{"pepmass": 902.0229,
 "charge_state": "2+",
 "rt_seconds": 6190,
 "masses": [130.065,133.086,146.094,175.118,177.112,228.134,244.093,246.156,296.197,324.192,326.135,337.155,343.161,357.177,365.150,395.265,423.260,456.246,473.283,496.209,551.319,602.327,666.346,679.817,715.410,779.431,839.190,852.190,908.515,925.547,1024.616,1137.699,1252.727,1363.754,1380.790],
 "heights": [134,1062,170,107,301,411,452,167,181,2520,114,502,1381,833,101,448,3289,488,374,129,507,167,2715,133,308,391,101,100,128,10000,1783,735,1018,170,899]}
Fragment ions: 175.118 is y1+, 228.134 is internal VQ, 244.093 is internal QD, 246.156 is y2+, 296.197 is a3+, 324.192 is b3+, 343.161 is internal VQD, 357.177 is internal QDL, 395.265 is a4+, 423.260 is b4+, 456.246 is internal LVQD, 473.283 is y4+, 551.319 is b5+, 602.327 is y5+, 666.346 is b6+, 715.410 is y6+, 779.431 is b7+, 908.515 is y8-NH3+, 925.547 is y8+, 1024.616 is y9+, 1137.699 is y10+, 1252.727 is y11+, 1363.754 is y12-NH3+, 1380.790 is y12+
Assignment: IN(-nh3)LVQDLVPILEQVAR
P(correct): 35%
Observed mass: 1802.031 Da

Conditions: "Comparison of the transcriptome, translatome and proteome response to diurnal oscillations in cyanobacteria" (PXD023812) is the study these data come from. In terms of species, the sample is from Synechocystis sp. PCC 6803 substr. GT-I. Recorded for this sample: strain: PCC 6803 substrain GT-I; material: cells; medium: BG-11; setting: turbidostat photobioreactor, artificial day-night light regime, 7% CO2. Digested with trypsin. Fragmentation was carried out by HCD, with Q Exactive HF as the instrument.